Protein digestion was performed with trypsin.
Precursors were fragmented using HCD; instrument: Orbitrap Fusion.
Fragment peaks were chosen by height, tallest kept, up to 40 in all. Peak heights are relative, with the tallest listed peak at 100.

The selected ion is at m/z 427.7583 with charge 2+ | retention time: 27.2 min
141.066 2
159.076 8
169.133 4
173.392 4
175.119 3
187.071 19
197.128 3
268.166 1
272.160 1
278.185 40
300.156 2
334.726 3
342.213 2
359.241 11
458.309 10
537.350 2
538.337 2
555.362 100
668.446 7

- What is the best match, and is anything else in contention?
  GEIPVALR (99%)

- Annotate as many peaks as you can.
  a2 at 159.076, PV-CO internal at 169.133, y1 at 175.119, b2 at 187.071, PV internal at 197.128, PVA internal at 268.166, a3 at 272.160, y5^2 at 278.185, b3 at 300.156, y6^2 at 334.726, y3-NH3 at 342.213, y3 at 359.241, y4 at 458.309, y5-NH3 at 538.337, y5 at 555.362, y6 at 668.446

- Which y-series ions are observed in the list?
  y1, y3, y4, y5 and y6.

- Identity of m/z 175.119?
  Peak at m/z 175.119, assigned y1: the last residue (R), charge 1+.